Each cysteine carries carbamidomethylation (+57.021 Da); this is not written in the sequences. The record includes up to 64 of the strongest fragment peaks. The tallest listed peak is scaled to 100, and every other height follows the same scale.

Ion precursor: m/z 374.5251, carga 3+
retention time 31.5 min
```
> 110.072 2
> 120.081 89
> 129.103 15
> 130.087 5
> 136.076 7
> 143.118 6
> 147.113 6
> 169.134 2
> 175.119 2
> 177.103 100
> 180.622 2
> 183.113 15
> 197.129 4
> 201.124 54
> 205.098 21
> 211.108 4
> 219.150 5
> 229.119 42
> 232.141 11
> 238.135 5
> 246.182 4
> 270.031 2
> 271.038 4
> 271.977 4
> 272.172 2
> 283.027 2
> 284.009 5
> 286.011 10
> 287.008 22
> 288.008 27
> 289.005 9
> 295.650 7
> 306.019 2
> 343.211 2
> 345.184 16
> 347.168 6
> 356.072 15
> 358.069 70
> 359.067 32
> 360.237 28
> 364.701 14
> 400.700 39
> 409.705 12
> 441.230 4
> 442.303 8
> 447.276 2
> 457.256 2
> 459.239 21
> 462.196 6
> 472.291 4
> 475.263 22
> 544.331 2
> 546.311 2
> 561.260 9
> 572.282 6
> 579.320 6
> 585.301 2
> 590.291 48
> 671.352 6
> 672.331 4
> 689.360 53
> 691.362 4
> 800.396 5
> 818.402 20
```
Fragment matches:
  147.11 y1
  360.24 y3
  180.62 y3 2+
  475.26 y4
  238.14 y4 2+
  590.29 y5
  295.65 y5 2+
  689.36 y6
  345.18 y6 2+
  818.40 y7
  409.71 y7 2+
  459.24 y8 2+
  205.10 b2
  129.10 y1-H2O
  130.09 y1-NH3
  343.21 y3-NH3
  457.26 y4-H2O
  572.28 y5-H2O
  671.35 y6-H2O
  672.33 y6-NH3
  800.40 y7-H2O
  400.70 y7-H2O 2+
  177.10 a2
  201.12 internal VQ(+0.98)-CO
  229.12 internal VQ(+0.98)
  120.08 Imm-F
Peptide call: GFVQ(+0.98)VDDGRK
Certainty: confident, 99%
Mods: deamidation on Q4 | Elemental formula: C48H76N14O17 | Calculated mass: 1120.5513 Da | Precursor mass error: +1.9 ppm | Backbone bonds with an ion: 7 of 9 | Protein match: Arginine--tRNA ligase, cytoplasmic (RARS1, P54136) | Species: Homo sapiens

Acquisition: Source organism: Homo sapiens. Protein digestion was performed with trypsin. Fragmentation was done with HCD.